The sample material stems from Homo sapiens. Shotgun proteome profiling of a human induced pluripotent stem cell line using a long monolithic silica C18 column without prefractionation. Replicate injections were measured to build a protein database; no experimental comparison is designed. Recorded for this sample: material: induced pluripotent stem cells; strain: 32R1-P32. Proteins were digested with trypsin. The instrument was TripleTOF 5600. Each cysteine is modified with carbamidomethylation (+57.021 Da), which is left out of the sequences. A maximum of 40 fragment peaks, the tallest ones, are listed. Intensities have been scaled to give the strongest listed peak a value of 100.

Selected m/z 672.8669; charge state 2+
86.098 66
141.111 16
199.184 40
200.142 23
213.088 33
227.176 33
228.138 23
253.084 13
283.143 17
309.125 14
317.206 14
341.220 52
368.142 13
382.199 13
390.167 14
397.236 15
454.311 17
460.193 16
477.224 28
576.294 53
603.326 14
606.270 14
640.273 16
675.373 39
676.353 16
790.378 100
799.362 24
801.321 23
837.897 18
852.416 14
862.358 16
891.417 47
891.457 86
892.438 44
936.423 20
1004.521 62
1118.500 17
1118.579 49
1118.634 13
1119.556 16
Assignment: ILNITDVVAACR
Reliability: 99%
Lower-ranked matches: -
Modifications: only the fixed ones
Formula: C57H101N17O18S
Calculated monoisotopic mass: 1343.7231 Da
Mass error: -2.9 ppm
Matched intensity: 48%
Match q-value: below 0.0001
Source protein: Nipped-B-like protein (NIPBL, Q6KC79)
Measured neutral mass: 1343.719 Da
Order not fixed by the main ion series: A9-R12
Annotation: 790.378: y7+, 86.098: L/I immonium, 1004.521: y9+, 576.294: y5+, 341.220: b3+, 1118.579: y10+, 199.184: a2+, 675.373: y6+, 227.176: b2+, 477.224: y4+, 454.311: b4+, 460.193: y4-NH3+